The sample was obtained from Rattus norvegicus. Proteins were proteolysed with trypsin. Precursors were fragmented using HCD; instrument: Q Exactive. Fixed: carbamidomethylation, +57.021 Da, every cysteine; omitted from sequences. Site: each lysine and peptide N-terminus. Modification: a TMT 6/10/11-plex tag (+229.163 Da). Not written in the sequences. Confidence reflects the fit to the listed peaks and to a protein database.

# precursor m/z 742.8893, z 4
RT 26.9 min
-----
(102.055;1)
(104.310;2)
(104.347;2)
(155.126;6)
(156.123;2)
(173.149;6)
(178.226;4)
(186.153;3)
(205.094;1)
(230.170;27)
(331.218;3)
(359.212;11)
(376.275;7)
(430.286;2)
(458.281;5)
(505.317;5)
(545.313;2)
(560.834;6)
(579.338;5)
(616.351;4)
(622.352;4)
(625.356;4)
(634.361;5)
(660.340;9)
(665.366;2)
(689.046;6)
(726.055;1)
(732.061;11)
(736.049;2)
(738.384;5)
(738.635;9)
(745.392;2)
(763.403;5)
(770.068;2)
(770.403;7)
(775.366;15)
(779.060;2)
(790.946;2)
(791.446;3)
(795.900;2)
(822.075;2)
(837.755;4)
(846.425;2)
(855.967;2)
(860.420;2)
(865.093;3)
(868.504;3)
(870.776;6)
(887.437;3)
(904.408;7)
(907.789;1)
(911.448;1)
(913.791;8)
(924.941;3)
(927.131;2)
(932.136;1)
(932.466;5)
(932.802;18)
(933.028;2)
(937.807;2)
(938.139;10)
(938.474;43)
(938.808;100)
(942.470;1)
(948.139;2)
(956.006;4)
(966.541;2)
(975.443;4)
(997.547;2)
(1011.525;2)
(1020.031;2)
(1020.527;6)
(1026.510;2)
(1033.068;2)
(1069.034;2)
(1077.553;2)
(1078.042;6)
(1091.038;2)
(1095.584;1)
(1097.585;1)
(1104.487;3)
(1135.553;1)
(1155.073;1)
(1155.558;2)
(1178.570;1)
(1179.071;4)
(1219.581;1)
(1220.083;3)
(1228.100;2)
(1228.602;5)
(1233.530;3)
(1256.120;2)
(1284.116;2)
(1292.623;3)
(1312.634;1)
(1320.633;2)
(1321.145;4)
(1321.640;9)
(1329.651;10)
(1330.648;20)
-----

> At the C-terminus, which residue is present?
K, lysine.

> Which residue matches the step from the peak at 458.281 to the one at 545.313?
Observed difference: 87.032. Matching residue: serine (S). Residue mass: 87.032.

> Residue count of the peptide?
It has 17 residues.

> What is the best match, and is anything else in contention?
EVSDDEAEEKEEKEEEK [0.99]

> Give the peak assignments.
102.055 (immonium E), 230.170 (cleaved tag), 331.218 (a1), 359.212 (b1), 376.275 (y1), 430.286 (a2), 458.281 (b2), 505.317 (y2), 545.313 (b3), 560.834 (y5^2+), 579.338 (y8^3+), 616.351 (y3-H2O), 622.352 (y9^3+), 625.356 (y6^2+), 634.361 (y3), 660.340 (b4), 665.366 (y10^3+), 689.046 (y11^3+), 732.061 (y12^3+), 736.049 (b13^3+), 738.384 (precursor-H2O^4+), 738.635 (precursor-NH3^4+), 745.392 (y4-H2O), 763.403 (y4), 770.403 (y13^3+), 775.366 (b5), 779.060 (b14^3+), 795.900 (b10^2+), 822.075 (b15^3+), 837.755 (y15^3+), 860.420 (b11^2+), 865.093 (b16^3+), 868.504 (y8^2+), 870.776 (y16^3+), 904.408 (b6), 924.941 (b12^2+), 933.028 (y9^2+), 975.443 (b7), 997.547 (y10^2+), 1033.068 (y11^2+), 1097.585 (y12^2+), 1104.487 (b8), 1233.530 (b9), 1256.120 (y15^2+)

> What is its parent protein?
Heat shock protein HSP 90-alpha (Hsp90aa1, P82995), residues 229 to 245 (not unique: other genes encoding it, 1).